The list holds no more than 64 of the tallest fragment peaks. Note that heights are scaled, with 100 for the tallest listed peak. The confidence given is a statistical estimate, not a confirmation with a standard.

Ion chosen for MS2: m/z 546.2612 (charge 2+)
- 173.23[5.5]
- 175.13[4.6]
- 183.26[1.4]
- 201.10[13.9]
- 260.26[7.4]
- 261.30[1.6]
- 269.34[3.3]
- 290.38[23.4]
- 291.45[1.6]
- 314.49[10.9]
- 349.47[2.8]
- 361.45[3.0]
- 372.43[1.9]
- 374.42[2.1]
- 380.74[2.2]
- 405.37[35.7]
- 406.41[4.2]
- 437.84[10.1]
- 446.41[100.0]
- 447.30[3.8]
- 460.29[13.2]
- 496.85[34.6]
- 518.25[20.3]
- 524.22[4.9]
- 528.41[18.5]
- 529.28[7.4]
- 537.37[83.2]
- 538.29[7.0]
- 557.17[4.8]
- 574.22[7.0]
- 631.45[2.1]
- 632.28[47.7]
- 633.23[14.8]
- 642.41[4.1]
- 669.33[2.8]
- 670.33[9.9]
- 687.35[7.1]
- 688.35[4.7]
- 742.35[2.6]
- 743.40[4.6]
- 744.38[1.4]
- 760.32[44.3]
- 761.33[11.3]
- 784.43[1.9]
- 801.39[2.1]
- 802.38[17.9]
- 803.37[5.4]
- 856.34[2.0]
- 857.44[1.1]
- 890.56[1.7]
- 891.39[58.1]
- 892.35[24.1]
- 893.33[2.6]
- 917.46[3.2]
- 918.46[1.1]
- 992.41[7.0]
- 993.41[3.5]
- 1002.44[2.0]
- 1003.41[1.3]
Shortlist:
#1 TGMDINDAVR (0.99)
Molecular formula: C43H74N14O17S
Theoretical neutral mass: 1090.5077 Da
Precursor mass error: +0.1 ppm
Matched intensity: 33%
Bonds covered: 5 of 9
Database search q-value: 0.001
Protein's organism: Synechocystis sp.
Stretches of unproven order: T1-M3, D7-V9
Matched peaks: 175.13 y1 | 460.29 y4 | 574.22 y5 | 687.35 y6 | 802.38 y7 | 518.25 b5 | 632.28 b6 | 917.46 b9 | 669.33 y6-H2O | 670.33 y6-NH3 | 784.43 y7-H2O | 801.39 b8-NH3 | 537.37 prec-H2O(2+) | 633.23 b6 M+1 | 803.37 y7 M+1 | 918.46 b9 M+1

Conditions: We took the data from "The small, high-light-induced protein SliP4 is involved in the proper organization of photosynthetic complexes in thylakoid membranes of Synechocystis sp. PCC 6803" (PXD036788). Organism of origin: Synechocystis sp. PCC 6803. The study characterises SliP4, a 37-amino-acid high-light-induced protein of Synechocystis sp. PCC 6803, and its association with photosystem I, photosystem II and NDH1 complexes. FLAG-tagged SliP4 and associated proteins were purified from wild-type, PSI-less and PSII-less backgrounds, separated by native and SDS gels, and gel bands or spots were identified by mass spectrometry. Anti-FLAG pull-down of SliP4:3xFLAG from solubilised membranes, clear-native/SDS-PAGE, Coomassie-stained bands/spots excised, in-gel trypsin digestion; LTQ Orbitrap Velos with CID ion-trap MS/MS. The protein sample was treated with trypsin for digestion. Tandem mass spectra were obtained on LTQ Orbitrap Velos. The fragment scans are low resolution (about ±0.5 m/z).